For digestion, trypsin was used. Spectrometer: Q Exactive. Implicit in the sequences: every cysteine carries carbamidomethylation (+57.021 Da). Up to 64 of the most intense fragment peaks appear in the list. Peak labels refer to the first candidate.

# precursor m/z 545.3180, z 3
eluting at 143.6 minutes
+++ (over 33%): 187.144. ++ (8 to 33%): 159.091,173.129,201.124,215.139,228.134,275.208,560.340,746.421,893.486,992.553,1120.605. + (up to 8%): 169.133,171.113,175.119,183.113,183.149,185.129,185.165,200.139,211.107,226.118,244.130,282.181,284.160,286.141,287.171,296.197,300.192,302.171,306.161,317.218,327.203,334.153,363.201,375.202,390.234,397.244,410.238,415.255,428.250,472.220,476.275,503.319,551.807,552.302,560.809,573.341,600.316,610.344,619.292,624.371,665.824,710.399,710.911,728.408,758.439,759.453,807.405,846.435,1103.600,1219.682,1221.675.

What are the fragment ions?
- Imm-W, 159.09
- internal GL, 171.11
- internal LS-28, 173.13
- internal LS-18, 183.11
- a2, 187.14
- internal VQ-28, 200.14
- internal LS, 201.12
- b2, 215.14
- internal VQ, 228.13
- internal DK, 244.13
- y2, 275.21
- internal SIV-18, 282.18
- b3-18, 284.16
- internal GLD, 286.14
- internal SIV, 300.19
- b3, 302.17
- internal FW-28, 306.16
- internal VQV, 327.20
- internal FW, 334.15
- internal QVF, 375.20
- y3, 390.23
- b4-18, 397.24
- b4, 415.26
- internal SIVQ, 428.25
- internal WGLD, 472.22
- y4, 503.32
- y9-18^2+, 551.81
- y9-17^2+, 552.30
- y5, 560.34
- y9^2+, 560.81
- y10^2+, 610.34
- b6-18, 624.37
- y12^2+, 710.40
- y6-18, 728.41
- y6, 746.42
- y13-17^2+, 758.44
- y7, 893.49
- y8, 992.55
- y9-17, 1103.60
- y9, 1120.61
- y10, 1219.68

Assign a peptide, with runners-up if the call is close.
TLSIVQVFWGLDKK, confident, 99%

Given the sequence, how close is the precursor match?
m/z (calc) = 545.3153; error = +5.0 ppm.

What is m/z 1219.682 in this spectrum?
m/z 1219.682, ion y10, the last 10 residues (VQVFWGLDKK), charge 1+.

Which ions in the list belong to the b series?
b2, b3 and b4.